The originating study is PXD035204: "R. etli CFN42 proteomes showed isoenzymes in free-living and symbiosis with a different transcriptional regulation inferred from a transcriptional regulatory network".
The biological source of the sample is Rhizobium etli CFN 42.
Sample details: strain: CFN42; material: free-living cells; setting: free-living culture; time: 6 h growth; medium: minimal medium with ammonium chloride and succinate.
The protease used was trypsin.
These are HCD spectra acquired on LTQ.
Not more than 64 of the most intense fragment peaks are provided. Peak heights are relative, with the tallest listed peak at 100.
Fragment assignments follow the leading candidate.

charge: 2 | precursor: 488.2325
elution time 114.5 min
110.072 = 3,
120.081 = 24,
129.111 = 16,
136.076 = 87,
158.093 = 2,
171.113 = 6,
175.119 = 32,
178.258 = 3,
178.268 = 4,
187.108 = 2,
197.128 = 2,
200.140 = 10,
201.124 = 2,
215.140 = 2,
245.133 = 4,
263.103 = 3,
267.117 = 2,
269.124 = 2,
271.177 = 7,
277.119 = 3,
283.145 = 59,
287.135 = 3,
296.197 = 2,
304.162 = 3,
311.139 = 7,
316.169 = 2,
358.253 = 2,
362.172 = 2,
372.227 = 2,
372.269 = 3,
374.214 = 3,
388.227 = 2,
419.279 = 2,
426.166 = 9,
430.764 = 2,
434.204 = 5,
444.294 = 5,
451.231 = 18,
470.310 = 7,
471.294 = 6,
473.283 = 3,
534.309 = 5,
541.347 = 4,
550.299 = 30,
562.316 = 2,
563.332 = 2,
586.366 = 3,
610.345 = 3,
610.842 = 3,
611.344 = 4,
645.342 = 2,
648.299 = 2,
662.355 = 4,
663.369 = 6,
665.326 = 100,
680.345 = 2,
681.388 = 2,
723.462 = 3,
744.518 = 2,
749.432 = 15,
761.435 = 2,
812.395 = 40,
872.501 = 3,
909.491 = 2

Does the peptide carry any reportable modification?
Modifications to report: none.

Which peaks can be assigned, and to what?
175.119 y1 +R | 304.162 y2 +E | 451.231 y3 +F | 550.299 y4 +V | 665.326 y5 +D | 812.395 y6 +F | 311.139 b2 +YF | 426.166 b3 +D | 158.093 y1-NH3 | 287.135 y2-NH3 | 434.204 y3-NH3 | 648.299 y5-NH3 | 283.145 a2 | 263.103 int(FD) | 277.119 int(FE) | 362.172 int(FDV) | 120.081 F immonium | 136.076 Y immonium

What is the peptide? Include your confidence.
1) YFDVFER: 0.99
Further peaks fit a co-eluting peptide: LGAPTLDLAHVAAGR, charge 3, m/z 487.94; its peaks: 171.113 b2 | 374.214 y4 | 473.283 y5 | 610.345 y6 | 909.491 y9